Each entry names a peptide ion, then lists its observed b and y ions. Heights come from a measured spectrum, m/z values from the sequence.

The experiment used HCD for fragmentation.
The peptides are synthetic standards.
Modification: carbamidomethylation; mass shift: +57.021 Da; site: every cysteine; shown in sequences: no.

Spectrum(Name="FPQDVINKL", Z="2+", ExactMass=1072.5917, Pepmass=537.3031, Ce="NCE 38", msms=[(132.102, 19, "y1"), (245.128, 40, "b2"), (260.197, 100, "y2"), (373.187, 16, "b3"), (374.240, 78, "y3"), (463.769, 62, "y8++"), (487.324, 31, "y4"), (488.214, 62, "b4"), (586.392, 21, "y5"), (587.282, 61, "b5"), (700.366, 15, "b6"), (701.419, 38, "y6"), (814.409, 9, "b7"), (829.478, 32, "y7"), (926.531, 16, "y8")])

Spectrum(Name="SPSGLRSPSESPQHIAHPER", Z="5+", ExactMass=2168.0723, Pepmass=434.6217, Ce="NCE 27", msms=[(175.119, 17, "y1"), (185.092, 48, "b2"), (201.111, 74, "y3++"), (269.640, 9, "y4++"), (272.124, 4, "b3"), (287.156, 9, "y7+++"), (299.669, 9, "b6++"), (304.162, 13, "y2"), (305.159, 13, "y5++"), (343.185, 9, "b7++"), (361.701, 13, "y6++"), (362.193, 74, "y9+++"), (391.204, 30, "y10+++"), (401.214, 78, "y3"), (430.230, 78, "y7++"), (434.218, 26, "y11+++"), (442.230, 9, "b5"), (494.260, 13, "y8++"), (495.580, 9, "y13+++"), (499.749, 30, "b10++"), (538.273, 22, "y4"), (542.786, 100, "y9++"), (586.302, 52, "y10++"), (609.310, 52, "y5"), (614.319, 13, "y16+++"), (633.326, 30, "y17+++"), (650.823, 22, "y11++"), (662.336, 30, "y18+++"), (665.661, 9, "b19+++"), (685.363, 17, "b7"), (694.339, 13, "y12++"), (722.394, 22, "y6"), (724.350, 17, "b14++"), (816.410, 9, "b16++"), (859.453, 13, "y7"), (998.490, 9, "b10"), (1085.522, 4, "b11")])

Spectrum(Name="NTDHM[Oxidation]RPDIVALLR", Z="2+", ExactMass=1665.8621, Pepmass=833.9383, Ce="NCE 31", msms=[(175.119, 67, "y1"), (216.098, 4, "b2"), (288.203, 8, "y2"), (401.287, 4, "y3"), (468.184, 6, "b4"), (472.324, 6, "y4"), (492.204, 4, "b8++"), (526.832, 6, "y9++"), (598.280, 6, "b10++"), (600.350, 2, "y10++"), (633.798, 16, "b11++"), (668.880, 100, "y11++"), (684.477, 63, "y6"), (690.340, 12, "b12++"), (771.320, 6, "b6"), (896.556, 39, "y8"), (983.400, 18, "b8"), (1195.552, 4, "b10"), (1266.590, 4, "b11"), (1379.674, 4, "b12"), (1492.758, 8, "b13")])

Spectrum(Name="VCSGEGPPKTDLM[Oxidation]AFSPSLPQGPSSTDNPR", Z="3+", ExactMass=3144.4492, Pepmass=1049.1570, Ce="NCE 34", msms=[(175.119, 4, "y1"), (260.106, 12, "b2"), (272.172, 10, "y2"), (347.138, 2, "b3"), (386.215, 28, "y3"), (404.160, 2, "b4"), (465.717, 1, "y9++"), (501.242, 3, "y4"), (533.202, 3, "b5"), (578.273, 21, "y11++"), (590.224, 2, "b6"), (602.289, 4, "y5"), (634.815, 2, "y12++"), (689.321, 5, "y6"), (694.813, 1, "b13++"), (726.857, 3, "y14++"), (730.331, 3, "b14++"), (776.353, 2, "y7"), (847.382, 2, "b16++"), (873.406, 19, "y8"), (912.424, 2, "b9"), (930.428, 36, "y9"), (1013.472, 2, "b10"), (1058.486, 6, "y10"), (1128.499, 5, "b11"), (1155.539, 100, "y11"), (1241.583, 2, "b12"), (1268.623, 5, "y12"), (1355.655, 3, "y13"), (1388.618, 2, "b13"), (1452.708, 23, "y14"), (1459.656, 3, "b14"), (1539.740, 6, "y15"), (1606.724, 1, "b15"), (1693.756, 1, "b16")])

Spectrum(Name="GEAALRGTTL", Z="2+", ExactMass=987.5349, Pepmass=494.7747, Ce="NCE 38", msms=[(132.102, 23, "y1"), (187.071, 100, "b2"), (233.150, 18, "y2"), (258.108, 32, "b3"), (329.146, 5, "b4"), (442.230, 2, "b5"), (547.320, 26, "y5"), (598.331, 6, "b6"), (655.352, 3, "b7"), (660.404, 44, "y6"), (731.441, 57, "y7"), (756.400, 5, "b8"), (802.478, 86, "y8"), (857.448, 3, "b9")])

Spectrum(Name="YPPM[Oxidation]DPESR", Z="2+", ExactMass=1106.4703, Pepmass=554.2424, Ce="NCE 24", msms=[(261.123, 40, "b2"), (262.151, 8, "y2"), (424.184, 33, "y7++"), (472.711, 95, "y8++"), (488.246, 21, "y4"), (505.212, 1, "b4"), (603.273, 3, "y5"), (620.238, 13, "b5"), (750.309, 2, "y6"), (846.334, 5, "b7"), (847.361, 100, "y7"), (944.414, 1, "y8")])

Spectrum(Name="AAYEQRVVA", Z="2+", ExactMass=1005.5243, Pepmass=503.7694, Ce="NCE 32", msms=[(143.081, 33, "b2"), (189.123, 11, "y2"), (306.145, 9, "b3"), (360.177, 21, "b6++"), (432.732, 4, "y7++"), (435.187, 3, "b4"), (444.293, 12, "y4"), (572.352, 85, "y5"), (701.394, 100, "y6"), (719.347, 34, "b6"), (818.416, 26, "b7"), (864.457, 98, "y7"), (917.484, 4, "b8"), (935.495, 15, "y8")])